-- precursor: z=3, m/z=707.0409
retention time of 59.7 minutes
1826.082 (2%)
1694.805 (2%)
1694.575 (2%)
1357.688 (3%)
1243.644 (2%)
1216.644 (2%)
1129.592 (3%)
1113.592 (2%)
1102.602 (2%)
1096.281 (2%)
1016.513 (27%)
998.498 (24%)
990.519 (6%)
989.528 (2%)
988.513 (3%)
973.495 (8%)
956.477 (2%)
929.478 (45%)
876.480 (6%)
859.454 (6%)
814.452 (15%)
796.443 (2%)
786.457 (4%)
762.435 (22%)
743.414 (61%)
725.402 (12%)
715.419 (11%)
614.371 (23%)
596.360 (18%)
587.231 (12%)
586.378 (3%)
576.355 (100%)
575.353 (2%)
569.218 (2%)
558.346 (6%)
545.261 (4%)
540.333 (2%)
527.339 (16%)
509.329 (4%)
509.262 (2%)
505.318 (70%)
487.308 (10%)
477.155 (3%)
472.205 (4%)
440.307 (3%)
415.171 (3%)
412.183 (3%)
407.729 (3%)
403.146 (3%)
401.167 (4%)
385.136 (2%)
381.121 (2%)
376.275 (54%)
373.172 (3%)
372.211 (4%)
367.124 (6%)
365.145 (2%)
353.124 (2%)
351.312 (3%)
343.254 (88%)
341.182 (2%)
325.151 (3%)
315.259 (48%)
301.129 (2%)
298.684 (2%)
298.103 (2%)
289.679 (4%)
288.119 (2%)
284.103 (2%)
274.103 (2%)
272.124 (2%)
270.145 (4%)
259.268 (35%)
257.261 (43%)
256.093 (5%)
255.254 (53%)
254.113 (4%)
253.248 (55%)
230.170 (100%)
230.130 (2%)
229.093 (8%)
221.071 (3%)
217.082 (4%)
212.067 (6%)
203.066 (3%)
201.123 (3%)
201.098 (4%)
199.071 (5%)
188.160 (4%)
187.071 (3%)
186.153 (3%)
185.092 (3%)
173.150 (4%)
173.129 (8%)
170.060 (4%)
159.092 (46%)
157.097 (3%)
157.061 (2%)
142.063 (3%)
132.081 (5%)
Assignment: [+229.1629]-IPSSEADSLNNWAEK[+229.1629]
Match probability: 0.99
Mods: a TMT 6/10/11-plex tag on the N-terminus and a TMT 6/10/11-plex tag on K15 | Precursor error: +0.5 ppm | Share of listed intensity explained: 75% | Bond coverage: 14 of 14 | From protein: Phytocyanin domain-containing protein (KIW84_051134, A0A9D4WNC8) | Residues: 38-52 | Observed mass: 2118.101 Da | Order not shown by the fragments: none
Peak identities:
| m/z | ion |
|---|---|
| 376.275 | y1 |
| 505.318 | y2 |
| 576.355 | y3 |
| 762.435 | y4 |
| 876.480 | y5 |
| 990.519 | y6 |
| 343.254 | b1 |
| 440.307 | b2 |
| 527.339 | b3 |
| 614.371 | b4 |
| 743.414 | b5 |
| 814.452 | b6 |
| 929.478 | b7 |
| 1016.513 | b8 |
| 1129.592 | b9 |
| 1243.644 | b10 |
| 1357.688 | b11 |
| 487.308 | y2-H2O |
| 558.346 | y3-H2O |
| 859.454 | y5-NH3 |
| 973.495 | y6-NH3 |
| 509.329 | b3-H2O |
| 596.360 | b4-H2O |
| 725.402 | b5-H2O |
| 796.443 | b6-H2O |
| 998.498 | b8-H2O |
| 315.259 | a1 |
| 586.378 | a4 |
| 715.419 | a5 |
| 786.457 | a6 |
| 988.513 | a8 |
| 157.097 | int(PS-CO) |
| 173.129 | int(SL-CO) |
| 185.092 | int(PS) |
| 187.071 | int(AD) |
| 199.071 | int(SE-H2O) |
| 201.098 | int(NN-CO) |
| 201.123 | int(SL) |
| 203.066 | int(DS) |
| 217.082 | int(SE) |
| 229.093 | int(NN) |
| 254.113 | int(PSS-H2O) |
| 256.093 | int(ADS-H2O) |
| 272.124 | int(PSS) |
| 274.103 | int(ADS) |
| 288.119 | int(SEA) |
| 301.129 | int(NW) |
| 401.167 | int(PSSE) |
| 403.146 | int(SEAD) |
| 415.171 | int(NNW) |
| 472.205 | int(PSSEA) |
| 587.231 | int(PSSEAD) |
| 159.092 | imm W |
| 230.170 | tag ion |

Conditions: organism=Lathyrus oleraceus subsp. oleraceus. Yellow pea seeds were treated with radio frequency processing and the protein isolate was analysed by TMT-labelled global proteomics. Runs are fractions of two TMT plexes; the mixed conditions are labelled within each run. Conditions of this sample: material: seed protein isolate. The peptides come from proteins digested with trypsin. MS used: Q Exactive.